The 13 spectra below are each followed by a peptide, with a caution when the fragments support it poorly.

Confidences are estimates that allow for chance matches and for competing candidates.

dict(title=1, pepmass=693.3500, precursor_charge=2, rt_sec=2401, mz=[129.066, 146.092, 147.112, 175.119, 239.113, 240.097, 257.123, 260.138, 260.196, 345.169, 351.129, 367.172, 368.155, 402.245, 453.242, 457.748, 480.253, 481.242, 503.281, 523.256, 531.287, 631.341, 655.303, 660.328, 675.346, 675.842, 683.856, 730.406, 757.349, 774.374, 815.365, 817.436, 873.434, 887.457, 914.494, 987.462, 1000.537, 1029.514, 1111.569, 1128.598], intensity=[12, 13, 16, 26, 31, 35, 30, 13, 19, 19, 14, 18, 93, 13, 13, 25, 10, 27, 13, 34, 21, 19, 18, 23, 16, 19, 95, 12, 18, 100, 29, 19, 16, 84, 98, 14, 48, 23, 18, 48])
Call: QQQLLNEENLR at M+1
How sure: very likely
Alternative assignments: none
Bonds covered: 8 of 10
Labelled peaks: 175.119 y(1) +R, 402.245 y(3) +NL, 531.287 y(4) +E, 660.328 y(5) +E, 774.374 y(6) +N, 887.457 y(7) +L, 1000.537 y(8) +L, 1128.598 y(9) +Q, 257.123 b(2) +QQ, 757.349 y(6)-NH3, 1111.569 y(9)-NH3, 239.113 b(2)-H2O, 240.097 b(2)-NH3, 367.172 b(3)-H2O, 368.155 b(3)-NH3, 480.253 b(4)-H2O, 481.242 b(4)-NH3, 683.856 precursor-H2O 2+

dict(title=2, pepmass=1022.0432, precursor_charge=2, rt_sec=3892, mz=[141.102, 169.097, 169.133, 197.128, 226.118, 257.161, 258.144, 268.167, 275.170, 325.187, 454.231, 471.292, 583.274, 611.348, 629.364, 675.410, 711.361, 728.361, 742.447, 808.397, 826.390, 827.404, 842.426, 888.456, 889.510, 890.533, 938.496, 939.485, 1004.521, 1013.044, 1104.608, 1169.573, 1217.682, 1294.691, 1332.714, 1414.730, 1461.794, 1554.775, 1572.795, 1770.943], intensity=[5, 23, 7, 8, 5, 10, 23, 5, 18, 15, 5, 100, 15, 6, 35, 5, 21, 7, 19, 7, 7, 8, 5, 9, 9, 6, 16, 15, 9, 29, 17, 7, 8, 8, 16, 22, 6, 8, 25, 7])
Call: PAVGEEKDINTFLGTPVQK
How sure: near certain
Alternative assignments: none
Bonds covered: 13 of 18
Labelled peaks: 275.170 y(2) +QK, 471.292 y(4) +PV, 629.364 y(6) +GT, 742.447 y(7) +L, 889.510 y(8) +F, 1104.608 y(10) +NT, 1217.682 y(11) +I, 1332.714 y(12) +D, 888.456 y(16) 2+, 169.097 b(2) +PA, 268.167 b(3) +V, 325.187 b(4) +G, 454.231 b(5) +E, 583.274 b(6) +E, 711.361 b(7) +K, 826.390 b(8) +D, 939.485 b(9) +I, 1414.730 b(13), 1572.795 b(15) +GT, 257.161 y(2)-H2O, 258.144 y(2)-NH3, 611.348 y(6)-H2O, 808.397 b(8)-H2O, 1554.775 b(15)-H2O, 141.102 a(2), 1013.044 precursor-H2O 2+, 169.133 internal-PV-CO, 197.128 internal-PV

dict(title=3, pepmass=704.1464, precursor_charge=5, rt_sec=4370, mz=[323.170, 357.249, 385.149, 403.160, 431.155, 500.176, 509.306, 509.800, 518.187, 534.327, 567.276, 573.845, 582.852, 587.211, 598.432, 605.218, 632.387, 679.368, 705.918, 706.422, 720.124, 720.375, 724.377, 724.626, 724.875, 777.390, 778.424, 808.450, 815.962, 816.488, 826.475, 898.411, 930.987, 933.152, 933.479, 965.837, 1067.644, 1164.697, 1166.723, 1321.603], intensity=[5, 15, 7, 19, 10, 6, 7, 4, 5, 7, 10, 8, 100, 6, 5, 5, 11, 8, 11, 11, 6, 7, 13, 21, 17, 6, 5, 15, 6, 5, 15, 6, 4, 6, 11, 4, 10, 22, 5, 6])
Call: EN[Deamidated]GFSSPPQIKDEPEDDGYFVPPKEDIKPLK
How sure: very likely
Alternative assignments: none
Bonds covered: 9 of 30
Labelled peaks: 357.249 y(3) +PLK, 598.432 y(5) +IK, 1067.644 y(9), 534.327 y(9) 2+, 1164.697 y(10) +P, 582.852 y(10) 2+, 632.387 y(11) 2+ +V, 705.918 y(12) 2+ +F, 815.962 y(14) 2+ +GY, 930.987 y(16) 2+ +DD, 933.152 y(24) 3+, 573.845 y(10)-H2O 2+, 431.155 b(4)-H2O, 518.187 b(5)-H2O, 605.218 b(6)-H2O, 323.170 internal-PPQ, 567.276 internal-PPKED, 706.422 y(12) 2+ isotope, 933.479 y(24) 3+ isotope

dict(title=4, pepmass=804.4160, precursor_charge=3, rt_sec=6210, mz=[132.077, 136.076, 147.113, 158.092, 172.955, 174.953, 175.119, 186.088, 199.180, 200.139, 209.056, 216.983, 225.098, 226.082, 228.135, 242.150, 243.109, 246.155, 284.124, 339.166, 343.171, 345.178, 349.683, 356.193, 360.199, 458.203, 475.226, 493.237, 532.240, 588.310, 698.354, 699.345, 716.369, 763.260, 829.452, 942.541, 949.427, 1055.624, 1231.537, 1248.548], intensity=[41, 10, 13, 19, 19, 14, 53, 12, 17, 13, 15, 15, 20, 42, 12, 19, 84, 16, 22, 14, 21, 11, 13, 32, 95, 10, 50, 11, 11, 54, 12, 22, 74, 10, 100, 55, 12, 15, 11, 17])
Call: [Carbamyl]-NQILNLTTDN[Deamidated]ANILLQIDNAR
How sure: long shot
Alternative assignments: [Carbamyl]-NQILN[Deamidated]LTTDNANILLQIDNAR, long shot; [Carbamyl]-NQILNLTTDNAN[Deamidated]ILLQIDNAR, long shot; [Carbamyl]-NQ[Deamidated]ILNLTTDNANILLQIDNAR, long shot
Same sequence; the site is what is uncertain.
Labelled peaks under the best match: 175.119 y(1) +R, 246.155 y(2) +A, 360.199 y(3) +N, 475.226 y(4) +D, 588.310 y(5) +I, 716.369 y(6) +Q, 829.452 y(7) +L, 942.541 y(8) +L, 1055.624 y(9) +I, 158.092 y(1)-NH3, 343.171 y(3)-NH3, 458.203 y(4)-NH3, 698.354 y(6)-H2O, 699.345 y(6)-NH3, 349.683 y(6)-H2O 2+, 186.088 internal-AN, 200.139 internal-LN-CO, 228.135 internal-LN, 242.150 internal-QI

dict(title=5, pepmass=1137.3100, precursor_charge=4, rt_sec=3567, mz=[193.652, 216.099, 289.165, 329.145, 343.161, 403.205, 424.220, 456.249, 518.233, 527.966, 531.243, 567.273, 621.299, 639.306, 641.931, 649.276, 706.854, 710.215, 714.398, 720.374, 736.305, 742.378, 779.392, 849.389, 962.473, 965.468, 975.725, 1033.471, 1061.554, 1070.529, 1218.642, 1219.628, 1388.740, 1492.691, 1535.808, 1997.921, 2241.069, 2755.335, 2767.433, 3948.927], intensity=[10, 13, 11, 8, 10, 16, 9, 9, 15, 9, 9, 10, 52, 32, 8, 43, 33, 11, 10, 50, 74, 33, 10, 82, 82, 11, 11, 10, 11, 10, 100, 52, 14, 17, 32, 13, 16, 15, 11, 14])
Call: VDSLTDEIKFFKC[Carbamidomethyl]LYEGEITQIQSHISDTSIVLSMDNNR
How sure: toss-up
Alternative assignments: none
Labelled peaks: 289.165 y(2) +NR, 403.205 y(3) +N, 518.233 y(4) +D, 649.276 y(5) +M, 736.305 y(6) +S, 849.389 y(7) +L, 1070.529 y(19)-H2O 2+

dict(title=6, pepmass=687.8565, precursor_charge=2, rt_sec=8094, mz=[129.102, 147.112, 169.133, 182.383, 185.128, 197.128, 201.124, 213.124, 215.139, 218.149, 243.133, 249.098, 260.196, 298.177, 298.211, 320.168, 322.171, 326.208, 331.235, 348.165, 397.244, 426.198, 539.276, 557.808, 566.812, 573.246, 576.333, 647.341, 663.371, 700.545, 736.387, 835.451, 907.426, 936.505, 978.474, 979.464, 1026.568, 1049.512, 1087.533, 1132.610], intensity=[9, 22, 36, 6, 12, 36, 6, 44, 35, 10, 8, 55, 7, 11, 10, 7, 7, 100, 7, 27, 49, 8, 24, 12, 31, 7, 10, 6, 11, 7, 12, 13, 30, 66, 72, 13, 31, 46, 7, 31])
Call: [Acetyl]-GILAADESTGSIAK
How sure: very likely
Alternative assignments: none
Bonds covered: 9 of 13
Labelled peaks: 147.112 y(1) +K, 218.149 y(2) +A, 331.235 y(3) +I, 576.333 y(6) +TGS, 663.371 y(7) +S, 907.426 y(9) +DE, 978.474 y(10) +A, 1049.512 y(11) +A, 213.124 b(2) +[Acetyl]-GI, 326.208 b(3) +L, 397.244 b(4) +A, 129.102 y(1)-H2O, 201.124 y(2)-NH3, 185.128 a(2), 298.211 a(3)

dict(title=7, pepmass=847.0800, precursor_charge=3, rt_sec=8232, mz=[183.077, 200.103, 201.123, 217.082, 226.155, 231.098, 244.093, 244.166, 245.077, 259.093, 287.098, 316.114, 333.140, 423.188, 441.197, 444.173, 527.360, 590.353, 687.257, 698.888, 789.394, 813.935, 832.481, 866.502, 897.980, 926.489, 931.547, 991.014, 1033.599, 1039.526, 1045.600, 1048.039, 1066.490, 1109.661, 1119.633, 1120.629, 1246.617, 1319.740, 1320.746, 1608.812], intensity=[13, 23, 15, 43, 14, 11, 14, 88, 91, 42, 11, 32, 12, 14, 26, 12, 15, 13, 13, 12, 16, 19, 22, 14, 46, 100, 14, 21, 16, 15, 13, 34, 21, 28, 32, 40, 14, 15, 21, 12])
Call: DEAQNEGPATESEAPLKEDGLLPK at M+1
How sure: very likely
Alternative assignments: none
Bonds covered: 11 of 23
Labelled peaks: 244.166 y(2) +PK, 527.360 y(5) +GLL, 1109.661 y(10), 698.888 y(13) 2+ +SEA, 813.935 y(15) 2+ +TE, 897.980 y(17) 2+ +PA, 926.489 y(18) 2+ +G, 991.014 y(19) 2+ +E, 1048.039 y(20) 2+ +N, 245.077 b(2) +DE, 316.114 b(3) +A, 444.173 b(4) +Q, 687.257 b(6) +NE, 226.155 y(2)-H2O, 1039.526 y(20)-NH3 2+, 217.082 a(2), 200.103 internal-AQ, 231.098 internal-TE, 244.093 internal-NE

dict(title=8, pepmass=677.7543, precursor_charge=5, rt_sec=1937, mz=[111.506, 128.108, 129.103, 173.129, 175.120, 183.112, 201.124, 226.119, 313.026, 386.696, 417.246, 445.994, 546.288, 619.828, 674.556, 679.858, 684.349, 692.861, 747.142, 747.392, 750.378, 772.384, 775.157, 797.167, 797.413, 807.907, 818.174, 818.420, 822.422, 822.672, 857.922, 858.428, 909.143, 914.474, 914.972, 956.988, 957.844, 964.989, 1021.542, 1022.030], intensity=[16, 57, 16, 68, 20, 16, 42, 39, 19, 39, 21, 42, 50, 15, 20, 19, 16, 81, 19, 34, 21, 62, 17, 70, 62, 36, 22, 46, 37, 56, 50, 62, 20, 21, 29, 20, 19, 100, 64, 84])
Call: VTAEDKGTGNKNKITITNDQNRLTPEEIER
How sure: very likely
Alternative assignments: none
Bonds covered: 10 of 29
Labelled peaks: 175.120 y(1) +R, 417.246 y(3) +IE, 546.288 y(4) +E, 772.384 y(6) +PE, 386.696 y(6) 2+, 692.861 y(11) 2+, 750.378 y(12) 2+ +D, 857.922 y(14) 2+ +TN, 914.474 y(15) 2+ +I, 964.989 y(16) 2+ +T, 201.124 b(2) +VT, 619.828 y(10)-H2O 2+, 684.349 y(11)-NH3 2+, 183.112 b(2)-H2O, 173.129 a(2), 858.428 y(14) 2+ isotope, 914.972 y(15) 2+ isotope

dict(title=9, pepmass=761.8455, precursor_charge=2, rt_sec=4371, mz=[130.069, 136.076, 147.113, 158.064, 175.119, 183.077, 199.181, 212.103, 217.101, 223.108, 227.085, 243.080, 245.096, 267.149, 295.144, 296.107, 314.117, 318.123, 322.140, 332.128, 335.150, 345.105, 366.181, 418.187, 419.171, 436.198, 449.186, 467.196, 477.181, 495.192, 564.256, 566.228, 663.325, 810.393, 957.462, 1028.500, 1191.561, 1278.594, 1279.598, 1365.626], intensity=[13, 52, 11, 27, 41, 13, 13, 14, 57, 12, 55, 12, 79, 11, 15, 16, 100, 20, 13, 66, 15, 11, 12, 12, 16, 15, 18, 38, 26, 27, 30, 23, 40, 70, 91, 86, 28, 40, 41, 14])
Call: [Acetyl]-MSAYAFFVQTC[Carbamidomethyl]R
How sure: very likely
Alternative assignments: [Acetyl]-MASYAFFVQTC[Carbamidomethyl]R, long shot
The peaks leave doubt about the order of one residue pair.
Bonds covered: 9 of 11
Labelled peaks under the best match: 175.119 y(1) +R, 335.150 y(2) +C[Carbamidomethyl], 436.198 y(3) +T, 564.256 y(4) +Q, 663.325 y(5) +V, 810.393 y(6) +F, 957.462 y(7) +F, 1028.500 y(8) +A, 1191.561 y(9) +Y, 332.128 b(3) +[Acetyl]-MSA, 495.192 b(4) +Y, 566.228 b(5) +A, 318.123 y(2)-NH3, 418.187 y(3)-H2O, 419.171 y(3)-NH3, 243.080 b(2)-H2O, 314.117 b(3)-H2O, 477.181 b(4)-H2O, 467.196 a(4), 267.149 internal-FF-CO, 295.144 internal-FF, 322.140 internal-SAY, 366.181 internal-AFF, 136.076 imm Y

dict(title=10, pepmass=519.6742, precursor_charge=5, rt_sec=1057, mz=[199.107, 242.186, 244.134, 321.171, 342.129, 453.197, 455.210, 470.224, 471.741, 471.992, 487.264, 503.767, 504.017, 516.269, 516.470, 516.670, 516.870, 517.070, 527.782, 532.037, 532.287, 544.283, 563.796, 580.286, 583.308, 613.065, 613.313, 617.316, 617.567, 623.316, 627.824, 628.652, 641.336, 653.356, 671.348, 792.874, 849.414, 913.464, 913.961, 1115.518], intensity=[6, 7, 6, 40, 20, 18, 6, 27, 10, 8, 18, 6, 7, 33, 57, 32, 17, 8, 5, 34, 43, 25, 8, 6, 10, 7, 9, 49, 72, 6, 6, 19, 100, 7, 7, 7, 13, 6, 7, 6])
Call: KPEDIKKEEKDQDELKPGPTNR
How sure: very likely
Alternative assignments: none
Bonds covered: 9 of 21
Labelled peaks: 487.264 y(4), 244.134 y(4) 2+, 544.283 y(5) +G, 641.336 y(6) +P, 321.171 y(6) 2+, 563.796 y(10) 2+, 627.824 y(11) 2+ +Q, 628.652 y(16) 3+, 671.348 y(17) 3+ +K, 470.224 b(4), 583.308 b(5) +I, 913.464 b(15) 2+, 453.197 b(4)-NH3, 516.269 precursor-NH3 5+, 199.107 internal-PT, 242.186 internal-IK, 342.129 internal-PED, 455.210 internal-PEDI, 516.470 precursor-NH3 5+ isotope, 516.670 precursor-NH3 5+ 2nd isotope, 516.870 precursor-NH3 5+ 3rd isotope, 913.961 b(15) 2+ isotope

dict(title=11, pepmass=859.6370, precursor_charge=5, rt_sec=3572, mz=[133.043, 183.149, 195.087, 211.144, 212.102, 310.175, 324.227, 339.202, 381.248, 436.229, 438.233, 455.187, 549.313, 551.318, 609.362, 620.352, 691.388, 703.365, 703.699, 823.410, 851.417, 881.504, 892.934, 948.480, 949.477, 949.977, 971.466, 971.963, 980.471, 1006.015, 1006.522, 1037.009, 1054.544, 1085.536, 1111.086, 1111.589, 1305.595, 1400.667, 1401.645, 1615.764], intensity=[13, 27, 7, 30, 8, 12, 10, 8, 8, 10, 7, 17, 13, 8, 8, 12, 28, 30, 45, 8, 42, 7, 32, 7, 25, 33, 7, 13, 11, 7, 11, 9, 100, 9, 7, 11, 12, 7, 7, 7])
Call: GHLQIAAC[Carbamidomethyl]PNQDPLQGTTGLIPLLGIDVWEHAYYLQYK at M+1
How sure: very likely
Alternative assignments: none
Bonds covered: 19 of 37
Labelled peaks: 310.175 y(2) +YK, 438.233 y(3) +Q, 551.318 y(4) +L, 1085.536 y(8), 1400.667 y(10) +WE, 892.934 y(14) 2+, 949.477 y(15) 2+ +L, 1006.015 y(16) 2+ +L, 1054.544 y(17) 2+ +P, 703.365 y(17) 3+, 1111.086 y(18) 2+ +I, 195.087 b(2) +GH, 436.229 b(4) +LQ, 549.313 b(5) +I, 620.352 b(6) +A, 691.388 b(7) +A, 851.417 b(8) +C[Carbamidomethyl], 948.480 b(9) +P, 1305.595 b(12) +NQD, 980.471 b(19) 2+, 1037.009 b(20) 2+ +L, 971.466 b(19)-H2O 2+, 971.963 b(19)-NH3 2+, 183.149 internal-PL-CO, 211.144 internal-PL, 212.102 internal-PN, 324.227 internal-LIP, 339.202 internal-PLQ, 381.248 internal-GLIP, 455.187 internal-PNQD, 609.362 internal-PLLGID, 133.043 imm C(cam), 703.699 y(17) 3+ isotope, 949.977 y(15) 2+ isotope, 1006.522 y(16) 2+ isotope, 1111.589 y(18) 2+ isotope

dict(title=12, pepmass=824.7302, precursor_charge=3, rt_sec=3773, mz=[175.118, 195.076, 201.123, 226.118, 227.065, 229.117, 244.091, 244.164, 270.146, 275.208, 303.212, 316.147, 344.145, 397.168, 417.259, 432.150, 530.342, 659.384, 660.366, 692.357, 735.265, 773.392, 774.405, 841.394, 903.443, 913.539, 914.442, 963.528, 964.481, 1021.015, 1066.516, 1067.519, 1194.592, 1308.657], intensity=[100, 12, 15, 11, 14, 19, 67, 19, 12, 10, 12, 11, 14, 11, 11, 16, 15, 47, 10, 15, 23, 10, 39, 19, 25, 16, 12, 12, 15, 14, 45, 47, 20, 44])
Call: GMQDLVEDFKNKYEDEINKR at M+1
How sure: likely
Alternative assignments: GMQDLVEDFKN[Deamidated]KYEDEINKR, long shot
Deamidation and a 13C precursor both add about 1 Da.
Labelled peaks under the best match: 175.118 y(1) +R, 303.212 y(2) +K, 417.259 y(3) +N, 530.342 y(4) +I, 659.384 y(5) +E, 774.405 y(6) +D, 903.443 y(7) +E, 1066.516 y(8) +Y, 1194.592 y(9) +K, 1308.657 y(10) +N, 914.442 y(14) 2+, 432.150 b(4), 841.394 y(13)-NH3 2+, 201.123 internal-DL-CO, 229.117 internal-DL, 244.091 internal-QD, 344.145 internal-VED, 1067.519 y(8) isotope

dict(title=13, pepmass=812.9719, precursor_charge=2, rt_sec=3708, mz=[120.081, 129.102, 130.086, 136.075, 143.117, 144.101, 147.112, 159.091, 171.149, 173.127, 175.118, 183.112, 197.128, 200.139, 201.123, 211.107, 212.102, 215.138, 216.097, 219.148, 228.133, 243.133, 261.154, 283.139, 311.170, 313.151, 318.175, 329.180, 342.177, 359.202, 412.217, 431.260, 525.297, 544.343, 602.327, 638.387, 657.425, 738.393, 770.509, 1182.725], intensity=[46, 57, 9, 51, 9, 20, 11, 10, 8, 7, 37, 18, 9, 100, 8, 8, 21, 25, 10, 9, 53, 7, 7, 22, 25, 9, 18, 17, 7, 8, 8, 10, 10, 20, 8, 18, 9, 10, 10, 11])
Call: NLTNPNTVIILIGNK at M+1
How sure: very likely
Alternative assignments: none
Bonds covered: 9 of 14
Labelled peaks: 147.112 y(1) +K, 261.154 y(2) +N, 318.175 y(3) +G, 431.260 y(4) +I, 544.343 y(5) +L, 657.425 y(6) +I, 770.509 y(7) +I, 228.133 b(2) +NL, 329.180 b(3) +T, 129.102 y(1)-H2O, 130.086 y(1)-NH3, 211.107 b(2)-NH3, 311.170 b(3)-H2O, 200.139 a(2), 313.151 internal-TNP, 412.217 internal-PNTV, 525.297 internal-PNTVI, 638.387 internal-PNTVII

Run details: Species of origin: Homo sapiens. Digest: trypsin. Which fragmentation method? HCD.